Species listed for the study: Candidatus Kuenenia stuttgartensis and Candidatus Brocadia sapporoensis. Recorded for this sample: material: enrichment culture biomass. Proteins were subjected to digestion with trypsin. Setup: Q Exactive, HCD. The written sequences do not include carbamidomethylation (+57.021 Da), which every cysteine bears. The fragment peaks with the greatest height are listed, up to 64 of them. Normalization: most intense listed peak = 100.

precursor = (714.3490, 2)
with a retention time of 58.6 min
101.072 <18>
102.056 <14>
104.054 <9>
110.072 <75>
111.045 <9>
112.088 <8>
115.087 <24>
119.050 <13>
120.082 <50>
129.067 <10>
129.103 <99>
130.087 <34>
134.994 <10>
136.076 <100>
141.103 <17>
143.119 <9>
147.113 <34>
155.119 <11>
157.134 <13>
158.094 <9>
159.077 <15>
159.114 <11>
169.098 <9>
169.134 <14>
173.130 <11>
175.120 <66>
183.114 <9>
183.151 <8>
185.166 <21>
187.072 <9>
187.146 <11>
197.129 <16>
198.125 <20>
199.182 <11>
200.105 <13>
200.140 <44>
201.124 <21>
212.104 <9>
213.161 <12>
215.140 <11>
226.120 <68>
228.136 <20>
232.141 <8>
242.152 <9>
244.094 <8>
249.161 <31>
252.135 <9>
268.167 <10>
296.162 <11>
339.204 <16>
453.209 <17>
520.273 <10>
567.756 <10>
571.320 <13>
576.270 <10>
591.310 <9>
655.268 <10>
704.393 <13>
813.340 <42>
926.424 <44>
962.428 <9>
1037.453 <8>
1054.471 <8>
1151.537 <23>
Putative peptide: YLPQLGTSDYDR (confidence 99%)
Elemental formula: C63H94N16O22
Theoretical neutral mass: 1426.6729 Da
Bonds covered: 6 of 11
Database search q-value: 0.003
Labelled peaks:
- 175.120: y1
- 453.209: y3
- 655.268: y5
- 813.340: y7
- 926.424: y8
- 1151.537: y10
- 576.270: y10^2
- 158.094: y1-17
- 1037.453: y9-17
- 567.756: y10-17^2
- 249.161: a2
- 339.204: internal-LPQ
- 101.072: imm(Q)
- 112.088: imm(R-17)
- 136.076: imm(Y)